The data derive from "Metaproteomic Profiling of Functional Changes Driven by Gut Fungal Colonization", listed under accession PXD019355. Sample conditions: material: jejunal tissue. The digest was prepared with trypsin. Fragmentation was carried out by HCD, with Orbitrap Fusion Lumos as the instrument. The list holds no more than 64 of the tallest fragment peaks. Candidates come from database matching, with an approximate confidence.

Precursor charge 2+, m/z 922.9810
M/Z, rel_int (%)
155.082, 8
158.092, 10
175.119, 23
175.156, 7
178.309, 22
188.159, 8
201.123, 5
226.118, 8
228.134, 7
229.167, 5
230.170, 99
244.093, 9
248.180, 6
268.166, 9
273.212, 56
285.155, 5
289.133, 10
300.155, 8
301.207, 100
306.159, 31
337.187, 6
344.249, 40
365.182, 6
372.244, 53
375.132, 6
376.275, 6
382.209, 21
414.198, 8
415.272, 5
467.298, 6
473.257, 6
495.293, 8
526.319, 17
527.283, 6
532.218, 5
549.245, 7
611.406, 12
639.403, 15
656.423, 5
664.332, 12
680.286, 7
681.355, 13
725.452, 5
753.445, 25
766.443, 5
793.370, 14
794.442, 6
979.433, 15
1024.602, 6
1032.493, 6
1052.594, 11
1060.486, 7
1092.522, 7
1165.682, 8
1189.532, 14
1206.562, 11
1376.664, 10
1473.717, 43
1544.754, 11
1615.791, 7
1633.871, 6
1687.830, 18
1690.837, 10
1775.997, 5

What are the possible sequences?
[TMT6plex]-AAPGLNLGEIMNEMR
Match confidence: near certain, 99%
Alternatives: n/a

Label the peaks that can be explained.
175.119 y1
306.159 y2
549.245 y4
680.286 y5
793.370 y6
979.433 y8
1092.522 y9
1206.562 y10
1376.664 y12
1473.717 y13
1544.754 y14
301.207 b1
372.244 b2
526.319 b4
639.403 b5
753.445 b6
1052.594 b9
1165.682 b10
158.092 y1-17
289.133 y2-17
532.218 y4-17
1189.532 y10-17
273.212 a1
344.249 a2
611.406 a5
725.452 a6
1024.602 a9
155.082 int. PG
226.118 int. APG
228.134 int. LN
244.093 int. NE
268.166 int. PGL
285.155 int. GLN
300.155 int. LGE
375.132 int. MNE
382.209 int. PGLN
414.198 int. NLGE
495.293 int. PGLNL
230.170 intact tag

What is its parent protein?
Keratin, type I cytoskeletal 20 (Krt20, Q9D312), residues 236 to 250.

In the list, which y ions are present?
y1, y2, y4, y5, y6, y8, y9, y10, y12, y13 and y14.

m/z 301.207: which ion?
The ion at m/z 301.207 is b1, corresponding to the first residue (A), charge 1+.

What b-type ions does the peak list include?
b1, b2, b4, b5, b6, b9 and b10.